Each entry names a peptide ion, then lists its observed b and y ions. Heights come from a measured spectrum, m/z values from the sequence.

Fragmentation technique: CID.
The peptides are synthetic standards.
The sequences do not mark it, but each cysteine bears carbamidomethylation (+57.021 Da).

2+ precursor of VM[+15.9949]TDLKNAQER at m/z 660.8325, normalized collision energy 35
247.111:22 b2,429.743:22 y7++,432.220:22 y3,463.186:33 b4,503.257:33 y4,537.781:100 y9++,576.270:11 b5,611.298:78 y10++,
617.300:100 y5,745.395:78 y6,858.479:89 y7,973.506:22 y8,1074.554:56 y9

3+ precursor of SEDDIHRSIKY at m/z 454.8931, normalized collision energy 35
182.081:12 y1,217.082:16 b2,255.650:1 y4++,310.176:3 y2,332.109:3 b3,333.700:5 y5++,402.230:8 y6++,423.260:3 y3,
427.194:8 b7++,458.772:5 y7++,470.710:1 b8++,510.292:2 y4,516.285:11 y8++,527.252:3 b9++,560.220:1 b5,573.799:100 y9++,
591.299:16 b10++,638.320:8 y10++,666.393:3 y5

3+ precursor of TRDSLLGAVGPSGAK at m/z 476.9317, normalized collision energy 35
230.132:2 y5++,308.177:8 y7++,343.695:5 y8++,372.206:9 y9++,373.183:4 b3,407.725:23 b8++,428.748:6 y10++,457.259:100 b9++,
459.256:30 y5,460.215:9 b4,485.769:18 b10++,516.278:77 y6,573.299:5 b5,577.812:2 b12++,586.320:2 y13++,606.323:1 b13++,
615.346:18 y7,641.841:3 b14++,686.383:10 y8,743.405:8 y9,814.442:12 b8

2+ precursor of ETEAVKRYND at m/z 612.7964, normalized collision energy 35
407.725:14 b7++,433.230:21 y7++,489.256:14 b8++,497.751:21 y8++,530.246:36 b5,546.278:36 b9++,548.275:100 y9++,567.252:50 y4,
695.347:71 y5,794.416:21 y6,814.442:14 b7,865.453:29 y7,994.495:7 y8